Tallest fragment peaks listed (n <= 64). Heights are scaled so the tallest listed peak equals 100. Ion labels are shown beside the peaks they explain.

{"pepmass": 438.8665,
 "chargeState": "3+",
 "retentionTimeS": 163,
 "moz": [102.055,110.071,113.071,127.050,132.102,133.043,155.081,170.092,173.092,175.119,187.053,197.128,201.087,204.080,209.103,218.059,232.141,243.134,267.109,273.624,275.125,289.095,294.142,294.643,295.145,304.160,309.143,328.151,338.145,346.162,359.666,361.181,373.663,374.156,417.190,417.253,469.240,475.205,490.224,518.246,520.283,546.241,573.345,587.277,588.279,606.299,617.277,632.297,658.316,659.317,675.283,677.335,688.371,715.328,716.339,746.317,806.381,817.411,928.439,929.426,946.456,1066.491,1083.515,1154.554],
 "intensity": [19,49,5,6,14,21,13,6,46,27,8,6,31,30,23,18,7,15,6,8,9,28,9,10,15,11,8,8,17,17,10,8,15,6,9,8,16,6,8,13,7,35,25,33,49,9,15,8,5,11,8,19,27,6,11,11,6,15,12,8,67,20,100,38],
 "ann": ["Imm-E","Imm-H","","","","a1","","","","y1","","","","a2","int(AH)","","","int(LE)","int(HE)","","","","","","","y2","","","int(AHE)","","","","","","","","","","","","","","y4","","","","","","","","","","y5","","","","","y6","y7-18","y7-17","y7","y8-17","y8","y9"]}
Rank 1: C(cam)AHEEDRLER
Confidence in the match: confident
Chemical formula: C51H83N19O20S
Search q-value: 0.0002
Precursor neutral mass: 1313.578 Da

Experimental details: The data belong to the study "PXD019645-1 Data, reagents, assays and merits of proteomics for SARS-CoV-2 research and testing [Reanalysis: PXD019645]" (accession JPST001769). The sample was digested using trypsin. MS/MS acquired on Orbitrap Fusion Lumos.